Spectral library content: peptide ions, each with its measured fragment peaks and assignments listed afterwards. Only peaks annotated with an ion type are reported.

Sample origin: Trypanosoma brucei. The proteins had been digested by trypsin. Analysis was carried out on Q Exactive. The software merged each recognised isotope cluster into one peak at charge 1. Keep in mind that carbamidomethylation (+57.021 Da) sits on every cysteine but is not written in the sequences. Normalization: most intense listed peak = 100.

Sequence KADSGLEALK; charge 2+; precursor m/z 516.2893
102.06; 10 [Imm-E]
129.10; 100 [y1-H2O]
130.09; 27 [y1-NH3]
147.11; 36 [y1]
183.11; 16 [b2-NH3]
200.14; 23 [b2]
260.20; 12 [y2]
282.14; 32 [GLE-H2O internal]
300.16; 9 [GLE internal]
331.23; 9 [y3]
701.34; 15 [b7]
717.41; 19 [y7]
772.38; 24 [b8]
832.44; 37 [y8]
885.46; 7 [b9]
903.48; 54 [y9]
1031.58; 88 [precursor]
Probability correct: 99%